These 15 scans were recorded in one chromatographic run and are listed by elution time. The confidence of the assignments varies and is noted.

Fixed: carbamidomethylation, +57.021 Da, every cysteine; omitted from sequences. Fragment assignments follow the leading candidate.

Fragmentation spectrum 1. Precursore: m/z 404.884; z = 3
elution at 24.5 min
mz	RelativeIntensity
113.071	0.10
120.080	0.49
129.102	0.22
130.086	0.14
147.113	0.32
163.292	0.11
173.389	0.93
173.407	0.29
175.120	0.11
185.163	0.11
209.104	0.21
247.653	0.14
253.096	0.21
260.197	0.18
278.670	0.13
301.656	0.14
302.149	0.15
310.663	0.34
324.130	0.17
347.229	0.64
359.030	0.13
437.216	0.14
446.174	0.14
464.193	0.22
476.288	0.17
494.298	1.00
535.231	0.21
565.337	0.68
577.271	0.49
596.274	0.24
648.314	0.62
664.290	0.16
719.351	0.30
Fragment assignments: y1 +K = 147.113 | y2 +L = 260.197 | y3 +S = 347.229 | y4 +F = 494.298 | y4++ = 247.653 | y5 +A = 565.337 | b4 = 437.216 | b6 +AS[Dehydrated] = 577.271 | b7 +A = 648.314 | b8 +A = 719.351 | y1-H2O = 129.102 | y1-NH3 = 130.086 | y4-H2O = 476.288 | internal AH = 209.104 | internal HD = 253.096 | internal AHD = 324.130 | F immonium = 120.080
Peptide call: LAHDAS[Dehydrated]AAFSLK
Match confidence: 75%
Next best: LAHD[Dehydrated]ASAAFSLK (10%)
Taxon: Ferrimicrobium acidiphilum

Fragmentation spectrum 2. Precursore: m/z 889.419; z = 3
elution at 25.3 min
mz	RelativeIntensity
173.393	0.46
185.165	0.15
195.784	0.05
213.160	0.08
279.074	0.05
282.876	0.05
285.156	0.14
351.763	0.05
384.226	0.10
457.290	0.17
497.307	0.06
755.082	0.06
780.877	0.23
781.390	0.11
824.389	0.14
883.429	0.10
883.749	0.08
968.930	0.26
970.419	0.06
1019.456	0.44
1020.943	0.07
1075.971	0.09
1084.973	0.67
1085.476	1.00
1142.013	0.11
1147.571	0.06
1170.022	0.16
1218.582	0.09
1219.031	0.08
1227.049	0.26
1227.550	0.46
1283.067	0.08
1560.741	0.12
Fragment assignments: y4 = 457.290 | y11 = 1147.571 | y12 +A = 1218.582 | y16 = 1560.741 | y16++ = 780.877 | y17++ +S = 824.389 | y19++ +CE = 968.930 | y20++ +T = 1019.456 | y21++ +M = 1084.973 | y23++ +GI = 1170.022 | y24++ +N = 1227.049 | b2 +IV = 213.160 | b4 +NG = 384.226 | b5 +I = 497.307 | y21-H2O++ = 1075.971 | a2 = 185.165 | internal NGI = 285.156 | y21++ isotope = 1085.476 | y24++ isotope = 1227.550
Peptide call: IVNGIMTCESPGTSATECGSGVPKGR isolated at M+1
Match confidence: 90%
Molecular formula: C107H181N33O40S3 | Taxon: Ferrimicrobium acidiphilum | Order taken from the database: I1-V2, C8-E9, P11-S14, T16-V22, P23-R26

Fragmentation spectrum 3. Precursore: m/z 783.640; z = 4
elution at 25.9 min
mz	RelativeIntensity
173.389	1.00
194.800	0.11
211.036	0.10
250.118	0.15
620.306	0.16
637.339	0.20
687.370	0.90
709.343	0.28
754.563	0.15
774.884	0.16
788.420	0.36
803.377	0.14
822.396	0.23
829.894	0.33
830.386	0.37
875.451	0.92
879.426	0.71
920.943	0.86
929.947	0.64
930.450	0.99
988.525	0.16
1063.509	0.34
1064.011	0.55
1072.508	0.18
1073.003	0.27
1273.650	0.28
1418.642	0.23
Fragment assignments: y6 = 687.370 | y7 +T = 788.420 | y8 +S = 875.451 | y9 +L = 988.525 | y12 +PST = 1273.650 | y12++ = 637.339 | b13++ = 709.343 | b16++ +PSG = 829.894 | b17++ +V = 879.426 | b18++ +T = 929.947 | b18+++ = 620.306 | b21++ +PST = 1072.508 | b18-H2O++ = 920.943 | b21-H2O++ = 1063.509 | b21-NH3++ = 1064.011 | b18++ isotope = 930.450 | b21++ isotope = 1073.003
Peptide call: AQSLGLHHTHYGDPSGVTPSTLSTPSDQLK
Match confidence: 90%
Molecular formula: C135H211N39O47 | Taxon: Ferrimicrobium acidiphilum | Order taken from the database: A1-D13, P14-G16, P19-T21, P25-K30

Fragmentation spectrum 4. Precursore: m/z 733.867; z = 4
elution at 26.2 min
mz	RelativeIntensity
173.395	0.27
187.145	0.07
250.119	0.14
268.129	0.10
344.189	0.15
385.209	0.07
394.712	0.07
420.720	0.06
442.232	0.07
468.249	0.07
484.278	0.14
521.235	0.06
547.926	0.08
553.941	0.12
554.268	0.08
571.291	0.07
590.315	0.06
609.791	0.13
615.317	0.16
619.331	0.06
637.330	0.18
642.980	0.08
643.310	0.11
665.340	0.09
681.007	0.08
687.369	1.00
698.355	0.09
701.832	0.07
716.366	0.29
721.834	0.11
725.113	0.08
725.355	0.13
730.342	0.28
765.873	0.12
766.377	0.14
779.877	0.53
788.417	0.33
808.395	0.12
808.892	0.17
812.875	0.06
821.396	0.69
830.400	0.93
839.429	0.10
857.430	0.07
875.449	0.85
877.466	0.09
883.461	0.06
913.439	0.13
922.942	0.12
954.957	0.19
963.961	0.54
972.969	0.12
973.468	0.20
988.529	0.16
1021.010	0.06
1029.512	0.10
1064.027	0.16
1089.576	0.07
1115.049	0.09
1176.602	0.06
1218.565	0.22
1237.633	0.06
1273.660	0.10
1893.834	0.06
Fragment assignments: y5 = 590.315 | y6 +P = 687.369 | y6++ = 344.189 | y7 +T = 788.417 | y7++ = 394.712 | y8 +S = 875.449 | y9 +L = 988.529 | y10 +T = 1089.576 | y11 +S = 1176.602 | y12 +P = 1273.660 | y12++ = 637.330 | b8 = 883.461 | b8++ = 442.232 | b11 +YGD = 1218.565 | b11++ = 609.791 | b13++ +PS = 701.832 | b14++ +G = 730.342 | b15++ +V = 779.877 | b16++ +T = 830.400 | b16+++ = 553.941 | b19++ +PST = 972.969 | b20++ +L = 1029.512 | y8-H2O = 857.430 | b16-H2O++ = 821.396 | b18-H2O++ = 913.439 | b19-H2O++ = 963.961 | b21-H2O++ = 1064.027 | internal VTPS = 385.209 | b19++ isotope = 973.468
Peptide call: SLGLHHTHYGDPSGVTPSTLSTPSDQLK
Match confidence: 90%
Molecular formula: C127H198N36O44 | Taxon: Ferrimicrobium acidiphilum | Order taken from the database: S1-H8, Y9-D11, P12-S13, S24-K28

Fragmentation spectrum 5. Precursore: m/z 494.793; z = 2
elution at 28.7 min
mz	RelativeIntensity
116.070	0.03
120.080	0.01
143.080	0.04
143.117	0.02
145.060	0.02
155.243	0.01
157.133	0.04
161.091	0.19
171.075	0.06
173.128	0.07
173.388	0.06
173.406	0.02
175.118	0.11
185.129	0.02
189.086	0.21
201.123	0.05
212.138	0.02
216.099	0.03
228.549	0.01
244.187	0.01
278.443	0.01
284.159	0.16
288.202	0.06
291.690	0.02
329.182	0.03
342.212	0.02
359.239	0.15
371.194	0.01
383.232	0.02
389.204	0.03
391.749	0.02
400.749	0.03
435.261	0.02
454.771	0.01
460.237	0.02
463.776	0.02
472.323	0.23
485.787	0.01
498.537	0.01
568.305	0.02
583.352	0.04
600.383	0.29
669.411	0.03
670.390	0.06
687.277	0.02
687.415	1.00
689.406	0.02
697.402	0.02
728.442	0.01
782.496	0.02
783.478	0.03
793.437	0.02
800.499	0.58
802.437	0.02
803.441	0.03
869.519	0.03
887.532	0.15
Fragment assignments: y1 +R = 175.118 | y2 +L = 288.202 | y3 +A = 359.239 | y4 +L = 472.323 | y5 +Q = 600.383 | y6 +S = 687.415 | y7 +L = 800.499 | y7++ = 400.749 | y8 +S = 887.532 | b2 +TS = 189.086 | b4 +LS = 389.204 | y3-NH3 = 342.212 | y5-NH3 = 583.352 | y6-H2O = 669.411 | y6-NH3 = 670.390 | y7-H2O = 782.496 | y7-NH3 = 783.478 | y7-H2O++ = 391.749 | y8-H2O = 869.519 | y8-H2O++ = 435.261 | b2-H2O = 171.075 | b3-H2O = 284.159 | b4-H2O = 371.194 | a2 = 161.091 | p-H2O++ = 485.787 | internal LA-CO = 157.133 | internal SL-CO = 173.128 | internal LA = 185.129 | internal SL = 201.123 | internal SQ = 216.099 | internal LSQ = 329.182
Peptide call: TSLSQLALR
Match confidence: 99%
Molecular formula: C42H77N13O14 | Taxon: Ferrimicrobium acidiphilum | Order taken from the database: none

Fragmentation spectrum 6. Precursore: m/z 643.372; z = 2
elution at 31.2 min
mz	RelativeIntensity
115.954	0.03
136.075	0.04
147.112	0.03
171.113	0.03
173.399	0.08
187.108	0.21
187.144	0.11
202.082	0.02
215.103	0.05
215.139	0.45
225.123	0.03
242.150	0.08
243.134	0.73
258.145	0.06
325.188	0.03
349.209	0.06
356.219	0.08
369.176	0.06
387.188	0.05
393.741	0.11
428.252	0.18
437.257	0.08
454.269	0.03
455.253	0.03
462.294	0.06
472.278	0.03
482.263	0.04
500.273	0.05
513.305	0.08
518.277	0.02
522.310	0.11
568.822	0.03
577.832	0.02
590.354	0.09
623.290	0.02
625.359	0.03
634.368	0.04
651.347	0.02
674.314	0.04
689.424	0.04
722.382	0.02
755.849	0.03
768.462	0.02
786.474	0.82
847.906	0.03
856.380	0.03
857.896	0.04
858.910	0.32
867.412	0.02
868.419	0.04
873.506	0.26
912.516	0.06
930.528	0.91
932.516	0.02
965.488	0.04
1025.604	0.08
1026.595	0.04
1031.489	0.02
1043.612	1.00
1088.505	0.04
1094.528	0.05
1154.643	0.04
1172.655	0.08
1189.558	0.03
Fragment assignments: y1 +K = 147.112 | y3 +TT = 349.209 | y4 +L = 462.294 | y5 +Q = 590.354 | y6 +V = 689.424 | y7 +P = 786.474 | y7++ = 393.741 | y8 +S = 873.506 | y8++ = 437.257 | y9 +G = 930.528 | y10 +L = 1043.612 | y10++ = 522.310 | y11 +Q[Deamidated] = 1172.655 | b2 +LQ[Deamidated] = 243.134 | b3 +L = 356.219 | b5 +GS = 500.273 | y7-H2O = 768.462 | y8-H2O++ = 428.252 | y9-H2O = 912.516 | y10-H2O = 1025.604 | y10-NH3 = 1026.595 | y10-H2O++ = 513.305 | y11-H2O = 1154.643 | y11-H2O++ = 577.832 | b2-H2O = 225.123 | b5-H2O = 482.263 | a2 = 215.139 | a5 = 472.278 | p-H2O++ = 634.368 | internal LG = 171.113 | internal QL = 242.150 | internal LGS = 258.145 | internal PVQ = 325.188 | internal Q[Deamidated]LGS = 387.188
Peptide call: LQ[Deamidated]LGSPVQLTTK
Match confidence: 99%
Molecular formula: C57H100N14O19 | Taxon: Ferrimicrobium acidiphilum | Order taken from the database: none

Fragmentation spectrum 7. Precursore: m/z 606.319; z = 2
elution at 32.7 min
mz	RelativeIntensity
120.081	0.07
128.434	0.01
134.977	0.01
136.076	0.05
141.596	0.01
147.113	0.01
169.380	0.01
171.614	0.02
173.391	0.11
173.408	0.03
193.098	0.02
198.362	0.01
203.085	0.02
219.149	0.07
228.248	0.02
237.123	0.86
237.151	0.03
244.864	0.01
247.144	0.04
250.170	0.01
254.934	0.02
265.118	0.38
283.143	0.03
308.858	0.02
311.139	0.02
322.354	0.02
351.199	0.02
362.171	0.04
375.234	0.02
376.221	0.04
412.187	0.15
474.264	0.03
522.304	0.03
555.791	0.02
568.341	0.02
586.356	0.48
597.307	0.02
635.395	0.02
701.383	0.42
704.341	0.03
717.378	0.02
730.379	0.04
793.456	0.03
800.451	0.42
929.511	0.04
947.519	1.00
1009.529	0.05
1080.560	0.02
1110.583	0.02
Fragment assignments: y1 +K = 147.113 | y4 +GTA = 376.221 | y6 +PL = 586.356 | y7 +D = 701.383 | y7++ = 351.199 | y8 +V = 800.451 | y9 +F = 947.519 | y9++ = 474.264 | y10 +Y = 1110.583 | y10++ = 555.791 | b2 +TY = 265.118 | b3 +F = 412.187 | y6-H2O = 568.341 | y9-H2O = 929.511 | a2 = 237.123 | internal FV-CO = 219.149 | internal FV = 247.144 | internal YF-CO = 283.143 | internal YF = 311.139 | internal FVD = 362.171 | F immonium = 120.081 | Y immonium = 136.076
Peptide call: TYFVDPLGTAK
Match confidence: 99%
Molecular formula: C57H86N12O17 | Taxon: Ferrimicrobium acidiphilum | Order taken from the database: P6-L7, G8-A10

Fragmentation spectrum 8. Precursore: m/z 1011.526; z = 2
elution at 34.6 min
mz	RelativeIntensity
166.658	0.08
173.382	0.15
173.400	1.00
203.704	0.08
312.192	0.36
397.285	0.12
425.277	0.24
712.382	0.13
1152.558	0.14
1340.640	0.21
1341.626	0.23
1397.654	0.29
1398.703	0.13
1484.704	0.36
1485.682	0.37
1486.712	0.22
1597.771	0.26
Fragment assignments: y11 = 1340.640 | y12 +G = 1397.654 | y13 +S = 1484.704 | y14 +I = 1597.771 | b3 +TPL = 312.192 | b4 +I = 425.277
Peptide call: TPLIISGPSQQ[Deamidated]SPELYYK
Match confidence: 45%
Next best: TPLIISGPSQ[Deamidated]QSPELYYK (40%)
Taxon: Ferrimicrobium acidiphilum

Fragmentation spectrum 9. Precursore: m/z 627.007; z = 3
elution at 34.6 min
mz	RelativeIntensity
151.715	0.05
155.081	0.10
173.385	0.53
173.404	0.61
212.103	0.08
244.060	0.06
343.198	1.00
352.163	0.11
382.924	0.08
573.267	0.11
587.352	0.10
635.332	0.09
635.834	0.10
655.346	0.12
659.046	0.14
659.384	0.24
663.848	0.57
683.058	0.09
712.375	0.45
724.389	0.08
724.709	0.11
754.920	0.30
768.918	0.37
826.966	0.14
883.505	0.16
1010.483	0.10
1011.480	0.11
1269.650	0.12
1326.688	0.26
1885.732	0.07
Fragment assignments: y4 = 343.198 | b3 +VDH = 352.163 | b12++ = 635.332 | b13 +G = 1326.688 | b13++ = 663.848 | b14++ +P = 712.375 | b15++ +L = 768.918 | internal GP = 155.081 | internal PGG = 212.103 | b12++ isotope = 635.834
Peptide call: VDHPLHLGVTEAGPLPGGL
Match confidence: 90%
Molecular formula: C85H135N23O25 | Taxon: Ferrimicrobium acidiphilum | Order taken from the database: V1-H3, P4-A12, P16-L19

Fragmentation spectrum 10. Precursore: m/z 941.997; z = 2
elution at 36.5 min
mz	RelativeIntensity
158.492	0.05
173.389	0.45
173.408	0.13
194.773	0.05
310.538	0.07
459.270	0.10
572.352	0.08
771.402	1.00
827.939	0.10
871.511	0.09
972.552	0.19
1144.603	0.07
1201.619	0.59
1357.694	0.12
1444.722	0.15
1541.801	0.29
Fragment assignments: y5 = 459.270 | y6 +L = 572.352 | y9 +GEI = 871.511 | y10 +T = 972.552 | y12 +GD = 1144.603 | y13 +G = 1201.619 | y15 +GV = 1357.694 | y16 +S = 1444.722 | y17 +P = 1541.801 | y17++ = 771.402 | y18++ +I = 827.939
Peptide call: IDIPSGVGGDTGEILGGAVR
Match confidence: 99%
Molecular formula: C80H135N23O29 | Taxon: Ferrimicrobium acidiphilum | Order taken from the database: I1-D2, G6-V7, G9-D10, G12-I14, G16-R20

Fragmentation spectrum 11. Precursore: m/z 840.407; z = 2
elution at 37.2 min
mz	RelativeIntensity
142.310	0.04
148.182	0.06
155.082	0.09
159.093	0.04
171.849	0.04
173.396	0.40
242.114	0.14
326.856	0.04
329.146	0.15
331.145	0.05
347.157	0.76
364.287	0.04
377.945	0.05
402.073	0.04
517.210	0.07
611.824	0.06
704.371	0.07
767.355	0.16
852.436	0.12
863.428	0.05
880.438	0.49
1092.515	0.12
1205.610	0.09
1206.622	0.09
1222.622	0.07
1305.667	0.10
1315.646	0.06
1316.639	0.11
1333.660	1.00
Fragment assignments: y4 = 347.157 | b3 +CGL = 331.145 | b5 +GE = 517.210 | b7 +IH = 767.355 | b8 +L = 880.438 | b10 +PD = 1092.515 | b11 +L = 1205.610 | b12 +Q = 1333.660 | y4-H2O = 329.146 | b12-H2O = 1315.646 | b12-NH3 = 1316.639 | a12 = 1305.667 | internal PG = 155.082 | internal PGS = 242.114 | b11 isotope = 1206.622
Peptide call: CGLGEIHLPDLQPGSS
Match confidence: 90%
Molecular formula: C71H114N20O25S | Taxon: Ferrimicrobium acidiphilum | Order taken from the database: C1-L3, G4-E5, I6-H7, P9-D10, P13-S16

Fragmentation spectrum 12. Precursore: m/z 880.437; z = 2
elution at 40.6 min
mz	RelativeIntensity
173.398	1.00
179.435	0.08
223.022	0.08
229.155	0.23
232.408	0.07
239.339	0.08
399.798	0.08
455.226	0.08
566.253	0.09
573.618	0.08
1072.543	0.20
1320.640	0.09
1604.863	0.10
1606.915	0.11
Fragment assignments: y2 +PL = 229.155 | y9 = 1072.543 | b13 = 1320.640 | b5-H2O = 455.226
Peptide call: TNSGIGASPPQYFPNPL
Match confidence: 60%

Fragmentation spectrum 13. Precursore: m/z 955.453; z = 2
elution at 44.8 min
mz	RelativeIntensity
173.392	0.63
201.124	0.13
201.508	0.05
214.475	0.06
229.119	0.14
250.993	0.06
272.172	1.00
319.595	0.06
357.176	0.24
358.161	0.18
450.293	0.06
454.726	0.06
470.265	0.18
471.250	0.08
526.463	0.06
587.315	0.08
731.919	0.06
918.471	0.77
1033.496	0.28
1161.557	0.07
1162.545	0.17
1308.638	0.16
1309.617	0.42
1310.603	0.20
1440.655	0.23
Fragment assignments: y2 +PR = 272.172 | y5 +SLD = 587.315 | y8 +PYA = 918.471 | y9 +D = 1033.496 | y10 +Q[Deamidated] = 1162.545 | y11 +F = 1309.617 | y12 +M = 1440.655 | b2 +DL = 229.119 | b3 +Q = 357.176 | b4 +L = 470.265 | a2 = 201.124
Peptide call: DLQLMFQ[Deamidated]DPYASLDPR
Match confidence: 98%
Molecular formula: C85H128N20O28S | Taxon: Ferrimicrobium acidiphilum | Order taken from the database: D1-L2, P9-A11, S12-D14, P15-R16

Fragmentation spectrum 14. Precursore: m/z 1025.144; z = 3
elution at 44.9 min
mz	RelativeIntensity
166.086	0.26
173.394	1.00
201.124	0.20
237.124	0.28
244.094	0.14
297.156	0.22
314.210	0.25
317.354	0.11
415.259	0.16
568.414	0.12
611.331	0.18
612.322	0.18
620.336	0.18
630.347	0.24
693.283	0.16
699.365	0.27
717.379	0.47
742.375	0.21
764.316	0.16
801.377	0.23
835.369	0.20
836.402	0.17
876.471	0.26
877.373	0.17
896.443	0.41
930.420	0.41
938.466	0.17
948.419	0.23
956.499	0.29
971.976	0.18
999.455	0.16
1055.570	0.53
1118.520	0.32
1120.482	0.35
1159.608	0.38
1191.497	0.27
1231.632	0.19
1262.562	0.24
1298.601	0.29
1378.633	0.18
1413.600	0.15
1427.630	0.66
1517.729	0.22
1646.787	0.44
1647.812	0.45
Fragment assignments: y1 +F = 166.086 | y2 +A = 237.124 | y14 = 1427.630 | b2 +SL = 201.124 | b3 +I = 314.210 | b4 +T = 415.259 | b7 +SGA = 630.347 | b8 +S = 717.379 | b11 +PAA = 956.499 | b12 +V = 1055.570 | b16 = 1517.729 | b17 +E = 1646.787 | b8-H2O = 699.365 | internal AGD = 244.094 | internal PQA = 297.156
Peptide call: SLITSGASPAAVTTMEEPQAMSTFNAGDAAF
Match confidence: 90%
Molecular formula: C131H205N33O48S2 | Taxon: Ferrimicrobium acidiphilum | Order taken from the database: S1-L2, S5-A7, P9-A11, T13-E16, P18-A29

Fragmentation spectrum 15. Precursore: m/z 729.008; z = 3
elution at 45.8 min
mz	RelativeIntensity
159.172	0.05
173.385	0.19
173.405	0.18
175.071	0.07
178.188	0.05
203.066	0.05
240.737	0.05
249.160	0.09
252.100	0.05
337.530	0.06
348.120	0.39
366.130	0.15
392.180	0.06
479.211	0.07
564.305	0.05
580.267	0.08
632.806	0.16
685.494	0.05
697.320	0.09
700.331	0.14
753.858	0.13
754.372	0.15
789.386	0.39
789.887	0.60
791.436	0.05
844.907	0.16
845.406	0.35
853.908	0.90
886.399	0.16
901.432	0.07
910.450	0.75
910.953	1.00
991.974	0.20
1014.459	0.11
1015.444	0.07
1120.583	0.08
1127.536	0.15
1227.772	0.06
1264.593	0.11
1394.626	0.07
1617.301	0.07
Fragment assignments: y5 = 700.331 | y7 +AD = 886.399 | y8 +Q = 1014.459 | y9 +L = 1127.536 | y10 +H = 1264.593 | y10++ = 632.806 | y11++ +Q[Deamidated] = 697.320 | y12++ +L = 753.858 | y13++ +A = 789.386 | y14++ +E = 853.908 | y15++ +L = 910.450 | y16++ +Y = 991.974 | b2 +DS = 203.066 | b3 +Y = 366.130 | b4 +L = 479.211 | y14-H2O++ = 844.907 | y14-NH3++ = 845.406 | y15-H2O++ = 901.432 | b3-H2O = 348.120 | a2 = 175.071 | y13++ isotope = 789.887 | y15++ isotope = 910.953
Peptide call: DSYLEALQ[Deamidated]HLQADFENYK
Match confidence: 98%
Molecular formula: C98H141N23O34 | Taxon: Ferrimicrobium acidiphilum | Order taken from the database: D1-S2, A12-D13, F14-K18

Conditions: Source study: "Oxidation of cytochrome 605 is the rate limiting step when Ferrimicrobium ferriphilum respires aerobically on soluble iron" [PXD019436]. Sampled organism(s): Ferrimicrobium acidiphilum DSM 19497. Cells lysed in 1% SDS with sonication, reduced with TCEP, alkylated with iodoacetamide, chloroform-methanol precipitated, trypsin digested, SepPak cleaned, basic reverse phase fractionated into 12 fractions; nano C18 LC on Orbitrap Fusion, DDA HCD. The sample: run type: fraction series; strain: DSM 19497; material: cells; fraction: basic reverse phase fraction 10. Protein digestion was performed with trypsin. Measured on Orbitrap Fusion (HCD).